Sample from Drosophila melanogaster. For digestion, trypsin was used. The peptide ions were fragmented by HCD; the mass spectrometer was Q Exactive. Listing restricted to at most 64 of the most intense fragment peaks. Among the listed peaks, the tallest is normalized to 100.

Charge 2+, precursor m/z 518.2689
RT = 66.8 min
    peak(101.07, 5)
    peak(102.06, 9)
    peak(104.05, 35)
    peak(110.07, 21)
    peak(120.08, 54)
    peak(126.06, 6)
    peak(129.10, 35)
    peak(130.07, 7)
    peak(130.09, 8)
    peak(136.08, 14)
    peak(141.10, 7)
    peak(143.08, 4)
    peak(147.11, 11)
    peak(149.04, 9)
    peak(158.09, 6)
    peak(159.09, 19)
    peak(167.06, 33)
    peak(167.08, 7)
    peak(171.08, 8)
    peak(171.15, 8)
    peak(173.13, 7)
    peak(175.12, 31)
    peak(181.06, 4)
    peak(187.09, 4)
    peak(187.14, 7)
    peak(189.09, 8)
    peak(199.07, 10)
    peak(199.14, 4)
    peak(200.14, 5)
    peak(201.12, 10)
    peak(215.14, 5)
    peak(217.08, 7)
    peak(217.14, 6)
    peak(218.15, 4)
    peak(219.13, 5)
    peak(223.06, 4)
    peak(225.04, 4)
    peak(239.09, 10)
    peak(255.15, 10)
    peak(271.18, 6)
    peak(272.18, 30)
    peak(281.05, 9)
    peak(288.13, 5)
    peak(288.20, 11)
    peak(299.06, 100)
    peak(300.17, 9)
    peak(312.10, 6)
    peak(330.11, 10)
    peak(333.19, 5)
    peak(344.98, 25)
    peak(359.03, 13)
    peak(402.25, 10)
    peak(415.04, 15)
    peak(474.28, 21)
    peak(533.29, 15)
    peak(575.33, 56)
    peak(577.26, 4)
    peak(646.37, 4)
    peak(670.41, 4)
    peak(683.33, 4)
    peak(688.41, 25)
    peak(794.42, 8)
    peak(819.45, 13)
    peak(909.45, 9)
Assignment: ESMLTWLR
ID confidence: secure
Runners-up: none found
Mods: none
Formula: C46H74N12O13S
Matched intensity: 31%
Bond coverage: 6 of 7
Observed mass: 1034.523 Da
Order not fixed by the main ion series: E1-S2
Ion assignments:
- 102.06: a1
- 104.05: immonium M
- 158.09: y1-NH3
- 159.09: immonium W
- 175.12: y1
- 189.09: a2
- 199.07: b2-H2O
- 217.08: b2
- 271.18: y2-NH3
- 288.20: y2
- 330.11: b3-H2O
- 474.28: y3
- 575.33: y4
- 670.41: y5-H2O
- 688.41: y5
- 819.45: y6